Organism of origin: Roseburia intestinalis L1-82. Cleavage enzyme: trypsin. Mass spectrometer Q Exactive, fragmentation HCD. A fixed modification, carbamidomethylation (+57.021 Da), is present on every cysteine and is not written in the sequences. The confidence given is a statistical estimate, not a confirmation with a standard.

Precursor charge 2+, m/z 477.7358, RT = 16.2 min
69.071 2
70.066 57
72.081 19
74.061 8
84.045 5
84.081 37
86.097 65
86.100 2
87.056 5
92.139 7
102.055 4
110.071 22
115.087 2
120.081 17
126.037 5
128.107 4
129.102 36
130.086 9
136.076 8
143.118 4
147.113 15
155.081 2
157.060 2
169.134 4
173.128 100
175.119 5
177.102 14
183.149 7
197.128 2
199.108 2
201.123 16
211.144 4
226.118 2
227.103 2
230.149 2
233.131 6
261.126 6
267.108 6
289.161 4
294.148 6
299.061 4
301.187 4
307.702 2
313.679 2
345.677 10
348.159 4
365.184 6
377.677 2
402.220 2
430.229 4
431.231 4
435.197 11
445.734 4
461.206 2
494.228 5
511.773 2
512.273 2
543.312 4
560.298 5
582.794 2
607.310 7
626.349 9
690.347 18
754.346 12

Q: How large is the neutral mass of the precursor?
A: A neutral mass of 953.457 Da follows from (m/z − 1.00728) × 2.

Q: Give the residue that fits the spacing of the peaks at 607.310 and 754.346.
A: The step is 147.036; methionine (M) with oxidation has residue mass 147.035 and matches it.

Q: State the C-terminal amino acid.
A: K = lysine.

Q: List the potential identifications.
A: SIM[Oxidation]IEAM[Oxidation]K 99%

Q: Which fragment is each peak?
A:
147.113	y1
294.148	y2
365.184	y3
494.228	y4
607.310	y5
754.346	y6
377.677	y6(2+)
201.123	b2
348.159	b3
129.102	y1-18
130.086	y1-17
230.149	y2-64
301.187	y3-64
430.229	y4-64
543.312	y5-64
690.347	y6-64
345.677	y6-64(2+)
173.128	a2
445.734	precursor-64(2+)
461.206	internal-M[Oxidation]IEA
84.045	immonium E-18
84.081	immonium K-17
86.097	immonium L/I
102.055	immonium E

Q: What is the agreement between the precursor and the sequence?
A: Error +0.9 ppm vs. calculated m/z 477.7354.